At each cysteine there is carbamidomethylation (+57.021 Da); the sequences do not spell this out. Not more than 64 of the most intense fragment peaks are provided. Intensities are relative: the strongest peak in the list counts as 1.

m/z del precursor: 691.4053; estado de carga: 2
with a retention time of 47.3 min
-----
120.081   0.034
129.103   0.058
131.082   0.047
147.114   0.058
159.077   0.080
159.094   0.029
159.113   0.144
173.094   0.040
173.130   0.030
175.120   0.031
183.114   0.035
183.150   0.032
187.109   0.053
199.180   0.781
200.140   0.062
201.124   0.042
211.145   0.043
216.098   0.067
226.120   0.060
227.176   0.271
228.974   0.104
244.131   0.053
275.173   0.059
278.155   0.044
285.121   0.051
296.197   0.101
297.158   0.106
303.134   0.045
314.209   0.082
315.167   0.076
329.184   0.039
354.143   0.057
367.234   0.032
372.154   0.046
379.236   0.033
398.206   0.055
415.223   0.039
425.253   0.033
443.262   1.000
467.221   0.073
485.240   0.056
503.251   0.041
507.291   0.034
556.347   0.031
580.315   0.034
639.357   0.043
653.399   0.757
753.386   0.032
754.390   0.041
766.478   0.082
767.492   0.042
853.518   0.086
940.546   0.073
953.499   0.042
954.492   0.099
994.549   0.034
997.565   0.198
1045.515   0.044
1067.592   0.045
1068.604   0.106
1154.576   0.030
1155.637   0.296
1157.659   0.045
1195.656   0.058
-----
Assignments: 147.114 = y1 +K, 275.173 = y3 +GA, 443.262 = y5 +PA, 556.347 = y6 +I, 653.399 = y7 +P, 766.478 = y8 +I, 853.518 = y9 +S, 940.546 = y10 +S, 997.565 = y11 +G, 1068.604 = y12 +A, 1155.637 = y13 +S, 227.176 = b2 +LI, 314.209 = b3 +S, 129.103 = y1-H2O, 200.140 = y2-H2O, 201.124 = y2-NH3, 329.184 = y4-NH3, 296.197 = b3-H2O, 367.234 = b4-H2O, 199.180 = a2, 131.082 = internal SA-CO, 159.077 = internal SA, 183.150 = internal IP-CO, 211.145 = internal IP, 216.098 = internal SAG, 226.120 = internal PAG, 297.158 = internal PAGA, 379.236 = internal PIPA, 507.291 = internal PIPAGA
Peptide call: LISAGSSIPIPAGAK, 99%
Mods: none | Formula: C62H108N16O19 | Precursor mass error: -1.2 ppm | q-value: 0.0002 | Precursor neutral mass: 1380.796 Da | Order not fixed by the main ion series: P11-A12, G13-A14

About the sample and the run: Experimental condition: organism: Metallosphaera javensis; material: whole cells; treatment: none (host monoculture). The protease used was trypsin. The spectra come from Orbitrap Exploris 480, and fragmentation was by HCD.